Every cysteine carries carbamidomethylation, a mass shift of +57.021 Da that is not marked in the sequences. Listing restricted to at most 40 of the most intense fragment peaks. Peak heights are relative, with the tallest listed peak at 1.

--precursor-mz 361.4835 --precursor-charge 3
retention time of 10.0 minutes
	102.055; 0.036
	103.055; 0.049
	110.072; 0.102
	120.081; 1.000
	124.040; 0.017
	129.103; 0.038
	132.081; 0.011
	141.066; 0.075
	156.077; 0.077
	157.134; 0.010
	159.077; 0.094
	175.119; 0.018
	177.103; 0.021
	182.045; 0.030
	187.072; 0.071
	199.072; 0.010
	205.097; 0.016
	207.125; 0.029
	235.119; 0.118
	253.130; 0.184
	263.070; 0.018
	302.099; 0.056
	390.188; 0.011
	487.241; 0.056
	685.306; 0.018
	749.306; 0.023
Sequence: FGEDM[Oxidation]PHPH (0.99)
PTMs: oxidation on M5; Formula: C47H63N13O15S; Theoretical neutral mass: 1081.4287 Da; Error: -0.1 ppm; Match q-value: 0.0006; Source protein: Protein deacetylase HDAC6 (HDAC6, Q9UBN7); Position in protein: 1207-1215; Order not shown by the fragments: F1-G2, D4-M5
Peak assignments:
	102.055; 0.036 "Imm-E"
	103.055; 0.049 "?"
	110.072; 0.102 "Imm-H"
	120.081; 1.000 "Imm-F"
	124.040; 0.017 "?"
	129.103; 0.038 "?"
	132.081; 0.011 "?"
	141.066; 0.075 "?"
	156.077; 0.077 "y1"
	157.134; 0.010 "?"
	159.077; 0.094 "internal-GE-CO"
	175.119; 0.018 "?"
	177.103; 0.021 "a2"
	182.045; 0.030 "?"
	187.072; 0.071 "internal-GE"
	199.072; 0.010 "?"
	205.097; 0.016 "b2"
	207.125; 0.029 "?"
	235.119; 0.118 "y2-H2O"
	253.130; 0.184 "y2"
	263.070; 0.018 "internal-DM[Oxidation]"
	302.099; 0.056 "internal-GED"
	390.188; 0.011 "y3"
	487.241; 0.056 "y4"
	685.306; 0.018 "y6-CH4SO"
	749.306; 0.023 "y6"

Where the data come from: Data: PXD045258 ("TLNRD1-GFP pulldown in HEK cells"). The sample originates from Homo sapiens. The sample: strain: HEK293T; material: cell lysate; genotype: transient expression of GFP-TLNRD1; treatment: GFP-TLNRD1 bait; medium: DMEM with 10% fetal bovine serum; extract: GFP-Trap pulldown. The peptides result from digestion with trypsin. Instrument = Orbitrap Fusion Lumos; fragmentation = HCD.